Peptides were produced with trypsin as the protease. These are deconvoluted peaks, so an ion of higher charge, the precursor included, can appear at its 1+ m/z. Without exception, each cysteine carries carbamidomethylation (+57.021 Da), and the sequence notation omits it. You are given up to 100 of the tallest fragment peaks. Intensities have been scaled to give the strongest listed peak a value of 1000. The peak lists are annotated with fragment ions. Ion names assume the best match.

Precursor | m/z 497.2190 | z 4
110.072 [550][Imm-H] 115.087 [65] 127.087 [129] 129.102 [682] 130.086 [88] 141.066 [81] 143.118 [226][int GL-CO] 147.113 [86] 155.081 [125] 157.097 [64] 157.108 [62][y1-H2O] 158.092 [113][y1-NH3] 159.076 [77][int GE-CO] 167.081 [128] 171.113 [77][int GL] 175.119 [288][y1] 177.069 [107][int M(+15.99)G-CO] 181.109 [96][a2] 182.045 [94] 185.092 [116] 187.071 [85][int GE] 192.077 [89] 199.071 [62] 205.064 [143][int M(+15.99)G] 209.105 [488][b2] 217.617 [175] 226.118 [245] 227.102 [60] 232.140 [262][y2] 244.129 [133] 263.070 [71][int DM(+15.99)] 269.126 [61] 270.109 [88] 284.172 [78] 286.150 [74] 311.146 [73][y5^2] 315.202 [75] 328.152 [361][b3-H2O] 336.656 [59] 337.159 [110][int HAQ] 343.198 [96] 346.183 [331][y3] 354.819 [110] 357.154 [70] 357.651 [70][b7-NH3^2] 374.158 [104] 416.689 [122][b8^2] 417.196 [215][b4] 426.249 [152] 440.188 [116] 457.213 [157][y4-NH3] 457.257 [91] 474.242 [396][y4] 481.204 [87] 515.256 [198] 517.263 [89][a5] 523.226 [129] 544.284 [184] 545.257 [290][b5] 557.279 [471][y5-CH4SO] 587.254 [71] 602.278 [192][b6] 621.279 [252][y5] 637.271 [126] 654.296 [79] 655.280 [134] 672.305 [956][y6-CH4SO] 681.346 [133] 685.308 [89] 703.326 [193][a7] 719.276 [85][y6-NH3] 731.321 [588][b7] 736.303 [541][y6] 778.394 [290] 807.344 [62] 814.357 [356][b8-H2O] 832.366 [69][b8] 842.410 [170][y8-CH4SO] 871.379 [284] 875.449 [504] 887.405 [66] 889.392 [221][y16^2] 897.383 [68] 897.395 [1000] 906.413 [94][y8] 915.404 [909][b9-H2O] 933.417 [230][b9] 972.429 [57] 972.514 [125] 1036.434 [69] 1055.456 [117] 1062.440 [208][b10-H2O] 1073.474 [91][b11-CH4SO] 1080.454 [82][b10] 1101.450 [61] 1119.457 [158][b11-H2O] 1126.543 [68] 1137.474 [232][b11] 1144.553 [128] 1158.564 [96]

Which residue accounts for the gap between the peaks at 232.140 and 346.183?
Measured gap 114.043 versus residue mass 114.043: a match to asparagine (N).

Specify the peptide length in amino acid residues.
The peptide is 18 residues long.

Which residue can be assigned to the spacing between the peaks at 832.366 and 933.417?
The two peaks differ by 101.051; this matches threonine (T), residue mass 101.048.

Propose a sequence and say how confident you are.
AHHAQGETTM(+15.99)GLDM(+15.99)QNGR, 99%

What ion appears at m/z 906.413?
The ion y8 accounts for m/z 906.413: the last 8 residues (GLDMQNGR), charge 1+.

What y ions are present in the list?
y1, y2, y3, y4, y5, y6, y8 and y16.